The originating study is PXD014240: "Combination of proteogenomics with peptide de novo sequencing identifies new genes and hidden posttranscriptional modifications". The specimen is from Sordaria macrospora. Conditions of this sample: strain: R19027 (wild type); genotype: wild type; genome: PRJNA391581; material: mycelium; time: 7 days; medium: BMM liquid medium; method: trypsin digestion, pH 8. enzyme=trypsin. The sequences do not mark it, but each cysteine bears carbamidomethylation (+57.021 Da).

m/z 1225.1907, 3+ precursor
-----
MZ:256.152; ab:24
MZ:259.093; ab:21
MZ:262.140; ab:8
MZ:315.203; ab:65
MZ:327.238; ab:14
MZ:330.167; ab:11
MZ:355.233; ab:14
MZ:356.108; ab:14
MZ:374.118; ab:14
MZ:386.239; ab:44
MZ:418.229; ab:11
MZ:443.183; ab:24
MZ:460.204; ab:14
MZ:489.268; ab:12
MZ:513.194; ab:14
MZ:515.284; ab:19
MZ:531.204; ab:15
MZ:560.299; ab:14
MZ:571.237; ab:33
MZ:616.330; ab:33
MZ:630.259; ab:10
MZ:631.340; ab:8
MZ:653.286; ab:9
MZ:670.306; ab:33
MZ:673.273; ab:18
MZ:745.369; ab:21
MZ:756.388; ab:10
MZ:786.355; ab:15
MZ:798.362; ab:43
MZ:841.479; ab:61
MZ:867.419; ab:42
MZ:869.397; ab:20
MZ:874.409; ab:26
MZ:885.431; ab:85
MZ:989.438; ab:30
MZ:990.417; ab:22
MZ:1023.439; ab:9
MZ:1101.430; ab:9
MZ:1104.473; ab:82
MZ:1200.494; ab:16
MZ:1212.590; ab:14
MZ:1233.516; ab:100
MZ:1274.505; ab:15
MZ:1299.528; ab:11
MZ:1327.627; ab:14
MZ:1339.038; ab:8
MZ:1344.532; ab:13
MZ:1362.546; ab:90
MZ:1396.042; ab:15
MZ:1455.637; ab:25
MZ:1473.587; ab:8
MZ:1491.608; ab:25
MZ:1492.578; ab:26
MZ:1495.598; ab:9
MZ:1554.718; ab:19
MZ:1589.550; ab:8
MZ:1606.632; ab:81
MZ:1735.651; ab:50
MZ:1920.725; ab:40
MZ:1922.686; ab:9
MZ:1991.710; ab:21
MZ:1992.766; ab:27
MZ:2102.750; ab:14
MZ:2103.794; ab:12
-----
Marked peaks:
315.203	y(3) +APK
386.239	y(4) +A
515.284	y(5) +E
616.330	y(6) +T
745.369	y(7) +E
874.409	y(8) +E
989.438	y(9) +D
1104.473	y(10) +D
1233.516	y(11) +E
1362.546	y(12) +E
1491.608	y(13) +E
1606.632	y(14) +D
1735.651	y(15) +E
1992.766	y(18) +AGE
355.233	b(4)
1344.532	y(12)-H2O
673.273	y(12)-NH3²⁺
1473.587	y(13)-H2O
2103.794	y(19)-NH3
1101.430	y(20)-H2O²⁺
867.419	b(9)-NH3
327.238	a(4)
259.093	EE internal
356.108	EED-H2O internal
374.118	EED internal
571.237	PTEDQ internal
670.306	PTEDQV internal
Proposed sequence: AAIVNGQTEPTEDQVQAGEEDEEEDDEETEAAPK, 90%
Mass error: -1.5 ppm; Share of listed intensity explained: 57%; Backbone bonds with an ion: 15 of 33; Organism: Sordaria macrospora